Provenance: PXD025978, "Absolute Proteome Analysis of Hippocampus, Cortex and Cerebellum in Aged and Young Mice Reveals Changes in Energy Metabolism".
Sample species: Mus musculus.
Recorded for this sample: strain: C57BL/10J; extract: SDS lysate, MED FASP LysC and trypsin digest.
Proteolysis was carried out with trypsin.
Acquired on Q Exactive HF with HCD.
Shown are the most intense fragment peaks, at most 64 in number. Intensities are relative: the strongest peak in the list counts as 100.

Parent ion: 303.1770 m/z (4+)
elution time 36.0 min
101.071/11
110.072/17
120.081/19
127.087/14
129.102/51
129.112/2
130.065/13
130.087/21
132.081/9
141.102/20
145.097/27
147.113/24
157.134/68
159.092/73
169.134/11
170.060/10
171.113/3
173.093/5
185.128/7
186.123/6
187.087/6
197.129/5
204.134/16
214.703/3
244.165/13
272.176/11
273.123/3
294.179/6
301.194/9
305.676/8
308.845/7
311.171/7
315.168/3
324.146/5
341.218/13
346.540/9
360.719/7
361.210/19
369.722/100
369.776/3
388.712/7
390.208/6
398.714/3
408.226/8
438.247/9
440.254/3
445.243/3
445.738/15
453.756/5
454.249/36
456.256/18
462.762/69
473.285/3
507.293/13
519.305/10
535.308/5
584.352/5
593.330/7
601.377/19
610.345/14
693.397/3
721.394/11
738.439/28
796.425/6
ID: TALWHRLQGK
Estimated confidence: 0.99
Chemical formula: C55H88N18O13; Calculated monoisotopic mass: 1208.6778 Da; Precursor mass error: +0.9 ppm; Bond coverage: 6 of 9; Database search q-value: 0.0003; Protein match: Rab-like protein 6 (Rabl6, Q5U3K5); Location: 57-66; Observed mass: 1208.679 Da; Residues the ladder does not order: T1-A2, R6-Q8
What each peak is: {"imm Q": 101.071, "imm H": 110.072, "y1-H2O": 129.102, "imm R": 129.112, "y1-NH3": 130.087, "a2": 145.097, "y1": 147.113, "int(AL-CO)": 157.134, "imm W": 159.092, "b2": 173.093, "int(AL)": 185.128, "y2-H2O": 186.123, "y2": 204.134, "y5(2+)": 301.194, "y7(3+)": 308.845, "y3-NH3": 315.168, "int(WH)": 324.146, "y8(3+)": 346.540, "y6-NH3(2+)": 361.210, "y6(2+)": 369.722, "b4-H2O": 454.249, "y7(2+)": 462.762, "y8(2+)": 519.305, "int(HRLQ)": 535.308, "y5-NH3": 584.352, "int(LWHR)": 593.330, "y5": 601.377, "y6": 738.439}